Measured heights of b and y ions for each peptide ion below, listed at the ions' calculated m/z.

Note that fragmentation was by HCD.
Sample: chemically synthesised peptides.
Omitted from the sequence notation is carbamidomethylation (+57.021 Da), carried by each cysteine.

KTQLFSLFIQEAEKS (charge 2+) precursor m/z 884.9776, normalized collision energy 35
mz = 230.150 h = 207 assignment = b2 | mz = 234.145 h = 999 assignment = y2 | mz = 358.208 h = 138 assignment = b3 | mz = 363.187 h = 241 assignment = y3 | mz = 434.225 h = 413 assignment = y4 | mz = 471.293 h = 241 assignment = b4
mz = 476.243 h = 34 assignment = y8(2+) | mz = 483.276 h = 69 assignment = b8(2+) | mz = 563.267 h = 276 assignment = y5 | mz = 618.361 h = 310 assignment = b5 | mz = 668.369 h = 69 assignment = b11(2+) | mz = 691.326 h = 379 assignment = y6
mz = 705.393 h = 207 assignment = b6 | mz = 804.410 h = 310 assignment = y7 | mz = 818.477 h = 482 assignment = b7 | mz = 832.456 h = 69 assignment = b14(2+) | mz = 951.478 h = 344 assignment = y8 | mz = 965.545 h = 758 assignment = b8
mz = 1064.562 h = 138 assignment = y9 | mz = 1078.630 h = 413 assignment = b9 | mz = 1151.594 h = 310 assignment = y10 | mz = 1206.688 h = 69 assignment = b10 | mz = 1298.663 h = 241 assignment = y11 | mz = 1335.731 h = 69 assignment = b11
mz = 1406.768 h = 69 assignment = b12 | mz = 1411.747 h = 69 assignment = y12

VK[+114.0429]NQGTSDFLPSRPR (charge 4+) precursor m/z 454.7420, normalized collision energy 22
mz = 292.661 h = 50 assignment = b4(2+) | mz = 306.682 h = 40 assignment = y5(2+) | mz = 321.172 h = 50 assignment = b5(2+) | mz = 342.214 h = 40 assignment = b2 | mz = 358.861 h = 50 assignment = y9(3+) | mz = 363.224 h = 40 assignment = y6(2+)
mz = 371.696 h = 70 assignment = b6(2+) | mz = 392.544 h = 30 assignment = y10(3+) | mz = 436.759 h = 270 assignment = y7(2+) | mz = 454.237 h = 460 assignment = y12(3+) | mz = 456.257 h = 60 assignment = b3 | mz = 494.272 h = 340 assignment = y8(2+)
mz = 537.788 h = 999 assignment = y9(2+) | mz = 572.964 h = 20 assignment = y14(3+) | mz = 584.315 h = 30 assignment = b4 | mz = 588.312 h = 370 assignment = y10(2+) | mz = 612.358 h = 30 assignment = y5 | mz = 616.823 h = 240 assignment = y11(2+)
mz = 641.337 h = 80 assignment = b5 | mz = 742.384 h = 30 assignment = b6

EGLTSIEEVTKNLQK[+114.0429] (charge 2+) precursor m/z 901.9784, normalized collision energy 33
mz = 187.071 h = 330 assignment = b2 | mz = 261.156 h = 999 assignment = y1 | mz = 300.155 h = 240 assignment = b3 | mz = 389.214 h = 330 assignment = y2 | mz = 401.203 h = 190 assignment = b4 | mz = 488.235 h = 130 assignment = b5
mz = 502.298 h = 210 assignment = y3 | mz = 537.301 h = 40 assignment = y8(2+) | mz = 601.319 h = 50 assignment = b6 | mz = 616.341 h = 240 assignment = y4 | mz = 730.362 h = 70 assignment = b7 | mz = 744.436 h = 410 assignment = y5
mz = 845.484 h = 659 assignment = y6 | mz = 859.404 h = 80 assignment = b8 | mz = 944.552 h = 290 assignment = y7 | mz = 958.473 h = 80 assignment = b9 | mz = 1073.595 h = 380 assignment = y8 | mz = 1187.615 h = 40 assignment = b11
mz = 1202.638 h = 669 assignment = y9 | mz = 1301.658 h = 110 assignment = b12 | mz = 1315.722 h = 280 assignment = y10 | mz = 1402.754 h = 250 assignment = y11 | mz = 1414.742 h = 90 assignment = b13 | mz = 1503.801 h = 110 assignment = y12
mz = 1542.801 h = 100 assignment = b14

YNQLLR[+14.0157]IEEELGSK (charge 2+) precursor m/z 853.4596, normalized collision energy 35
mz = 147.113 h = 410 assignment = y1 | mz = 234.145 h = 410 assignment = y2 | mz = 291.166 h = 729 assignment = y3 | mz = 404.250 h = 370 assignment = y4 | mz = 406.172 h = 270 assignment = b3 | mz = 519.256 h = 100 assignment = b4
mz = 533.293 h = 80 assignment = y5 | mz = 1044.584 h = 120 assignment = b8 | mz = 1173.626 h = 260 assignment = b9 | mz = 1302.669 h = 999 assignment = b10 | mz = 1415.753 h = 250 assignment = b11 | mz = 1472.774 h = 300 assignment = b12

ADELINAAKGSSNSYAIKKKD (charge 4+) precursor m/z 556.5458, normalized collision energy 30
mz = 134.045 h = 220 assignment = y1 | mz = 187.071 h = 829 assignment = b2 | mz = 211.143 h = 50 assignment = y5(3+) | mz = 262.140 h = 130 assignment = y2 | mz = 316.114 h = 370 assignment = b3 | mz = 316.211 h = 40 assignment = y5(2+)
mz = 318.187 h = 30 assignment = y8(3+) | mz = 351.729 h = 60 assignment = y6(2+) | mz = 390.235 h = 110 assignment = y3 | mz = 429.198 h = 70 assignment = b4 | mz = 433.261 h = 70 assignment = y7(2+) | mz = 463.751 h = 40 assignment = b9(2+)
mz = 475.928 h = 40 assignment = y13(3+) | mz = 476.777 h = 60 assignment = y8(2+) | mz = 499.607 h = 20 assignment = y14(3+) | mz = 518.330 h = 130 assignment = y4 | mz = 523.286 h = 220 assignment = y15(3+) | mz = 533.798 h = 60 assignment = y9(2+)
mz = 542.282 h = 60 assignment = b5 | mz = 561.300 h = 589 assignment = y16(3+) | mz = 577.314 h = 120 assignment = y10(2+) | mz = 598.995 h = 999 assignment = y17(3+) | mz = 620.830 h = 40 assignment = y11(2+) | mz = 636.690 h = 709 assignment = y18(3+)
mz = 649.341 h = 280 assignment = y12(2+) | mz = 656.325 h = 30 assignment = b6 | mz = 679.704 h = 689 assignment = y19(3+) | mz = 702.451 h = 180 assignment = y6 | mz = 713.388 h = 110 assignment = y13(2+) | mz = 718.046 h = 360 assignment = y20(3+)
mz = 748.907 h = 180 assignment = y14(2+) | mz = 784.426 h = 270 assignment = y15(2+) | mz = 841.447 h = 629 assignment = y16(2+) | mz = 897.989 h = 290 assignment = y17(2+) | mz = 954.531 h = 50 assignment = y18(2+) | mz = 1297.675 h = 30 assignment = y12

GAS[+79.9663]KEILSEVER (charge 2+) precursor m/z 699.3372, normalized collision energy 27
mz = 129.066 h = 30 assignment = b2 | mz = 175.119 h = 200 assignment = y1 | mz = 304.162 h = 90 assignment = y2 | mz = 403.230 h = 150 assignment = y3 | mz = 424.159 h = 80 assignment = b4 | mz = 532.273 h = 80 assignment = y4
mz = 551.809 h = 549 assignment = y9(2+) | mz = 553.202 h = 120 assignment = b5 | mz = 619.305 h = 789 assignment = y5 | mz = 666.286 h = 110 assignment = b6 | mz = 732.389 h = 909 assignment = y6 | mz = 779.370 h = 100 assignment = b7
mz = 845.473 h = 999 assignment = y7 | mz = 974.515 h = 949 assignment = y8 | mz = 1102.610 h = 80 assignment = y9